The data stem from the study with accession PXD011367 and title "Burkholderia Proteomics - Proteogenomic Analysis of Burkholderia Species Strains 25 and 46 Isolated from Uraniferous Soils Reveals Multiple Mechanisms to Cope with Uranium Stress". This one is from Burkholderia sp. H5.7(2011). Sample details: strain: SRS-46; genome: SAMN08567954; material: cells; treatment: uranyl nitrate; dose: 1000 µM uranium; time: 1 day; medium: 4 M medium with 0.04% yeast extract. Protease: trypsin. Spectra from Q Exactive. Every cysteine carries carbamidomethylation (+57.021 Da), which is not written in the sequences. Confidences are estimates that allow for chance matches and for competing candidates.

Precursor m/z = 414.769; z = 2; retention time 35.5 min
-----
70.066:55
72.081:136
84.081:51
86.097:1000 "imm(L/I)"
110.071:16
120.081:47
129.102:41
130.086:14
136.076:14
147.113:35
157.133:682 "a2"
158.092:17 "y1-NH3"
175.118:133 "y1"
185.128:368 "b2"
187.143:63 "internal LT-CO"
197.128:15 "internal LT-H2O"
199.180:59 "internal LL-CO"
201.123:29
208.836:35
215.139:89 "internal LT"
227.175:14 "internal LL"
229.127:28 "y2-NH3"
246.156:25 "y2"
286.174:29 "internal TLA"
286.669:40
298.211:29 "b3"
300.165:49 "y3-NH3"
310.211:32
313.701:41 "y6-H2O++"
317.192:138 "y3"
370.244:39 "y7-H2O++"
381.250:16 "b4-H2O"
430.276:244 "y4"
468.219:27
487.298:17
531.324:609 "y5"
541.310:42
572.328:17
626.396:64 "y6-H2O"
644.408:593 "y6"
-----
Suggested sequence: ALLTLAAR (prob. 98%)
PTMs: none | Chemical formula: C37H69N11O10 | Matched intensity: 87% | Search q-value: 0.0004 | Order not shown by the fragments: A1-L2